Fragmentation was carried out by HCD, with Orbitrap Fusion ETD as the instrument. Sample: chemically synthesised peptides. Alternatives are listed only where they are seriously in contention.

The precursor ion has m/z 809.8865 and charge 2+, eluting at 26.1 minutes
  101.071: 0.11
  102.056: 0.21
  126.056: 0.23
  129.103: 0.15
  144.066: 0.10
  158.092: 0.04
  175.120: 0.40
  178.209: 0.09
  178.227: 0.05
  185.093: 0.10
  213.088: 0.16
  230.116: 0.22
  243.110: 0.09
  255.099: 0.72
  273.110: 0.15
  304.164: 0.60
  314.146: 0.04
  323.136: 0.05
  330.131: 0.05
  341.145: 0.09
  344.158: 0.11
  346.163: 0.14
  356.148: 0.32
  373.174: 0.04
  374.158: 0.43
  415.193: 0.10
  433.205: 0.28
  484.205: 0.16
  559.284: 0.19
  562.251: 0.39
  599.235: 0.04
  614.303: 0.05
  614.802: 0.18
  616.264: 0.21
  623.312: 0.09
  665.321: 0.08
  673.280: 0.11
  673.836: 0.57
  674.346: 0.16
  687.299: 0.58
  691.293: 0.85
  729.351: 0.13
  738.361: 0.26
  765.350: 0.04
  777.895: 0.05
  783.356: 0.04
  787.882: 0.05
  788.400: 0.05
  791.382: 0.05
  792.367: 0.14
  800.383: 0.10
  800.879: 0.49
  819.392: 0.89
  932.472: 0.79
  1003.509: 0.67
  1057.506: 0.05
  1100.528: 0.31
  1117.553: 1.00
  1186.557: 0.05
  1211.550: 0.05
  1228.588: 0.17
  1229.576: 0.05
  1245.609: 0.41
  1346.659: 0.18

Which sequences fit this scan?
[Acetyl]-TETQNALKEEEER - highly likely, 90%

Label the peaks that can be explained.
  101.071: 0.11 imm Q
  102.056: 0.21 imm E
  126.056: 0.23 ?
  129.103: 0.15 ?
  144.066: 0.10 b1
  158.092: 0.04 y1-NH3
  175.120: 0.40 y1
  178.209: 0.09 ?
  178.227: 0.05 ?
  185.093: 0.10 ?
  213.088: 0.16 ?
  230.116: 0.22 internal-TQ
  243.110: 0.09 internal-QN
  255.099: 0.72 b2-H2O
  273.110: 0.15 b2
  304.164: 0.60 y2
  314.146: 0.04 internal-QNA
  323.136: 0.05 ?
  330.131: 0.05 ?
  341.145: 0.09 ?
  344.158: 0.11 internal-TQN
  346.163: 0.14 a3
  356.148: 0.32 b3-H2O
  373.174: 0.04 ?
  374.158: 0.43 b3
  415.193: 0.10 y3-H2O
  433.205: 0.28 y3
  484.205: 0.16 b4-H2O
  559.284: 0.19 y9++
  562.251: 0.39 y4
  599.235: 0.04 b5-NH3
  614.303: 0.05 y10-H2O++
  614.802: 0.18 y10-NH3++
  616.264: 0.21 b5
  623.312: 0.09 y10++
  665.321: 0.08 y11-NH3++
  673.280: 0.11 y5-H2O
  673.836: 0.57 y11++
  674.346: 0.16 y11++ isotope
  687.299: 0.58 b6
  691.293: 0.85 y5
  729.351: 0.13 y12-H2O++
  738.361: 0.26 y12++
  765.350: 0.04 ?
  777.895: 0.05 ?
  783.356: 0.04 b7-NH3
  787.882: 0.05 ?
  788.400: 0.05 ?
  791.382: 0.05 ?
  792.367: 0.14 ?
  800.383: 0.10 b7
  800.879: 0.49 precursor-H2O++
  819.392: 0.89 y6
  932.472: 0.79 y7
  1003.509: 0.67 y8
  1057.506: 0.05 ?
  1100.528: 0.31 y9-NH3
  1117.553: 1.00 y9
  1186.557: 0.05 b10
  1211.550: 0.05 ?
  1228.588: 0.17 y10-NH3
  1229.576: 0.05 y10-NH3 isotope
  1245.609: 0.41 y10
  1346.659: 0.18 y11

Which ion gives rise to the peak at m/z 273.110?
m/z 273.110 is assigned as b2, that is, the first 2 residues (TE), charge 1+.

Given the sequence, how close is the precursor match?
Taking 809.8814 as the calculated m/z, the error equals +6.3 ppm.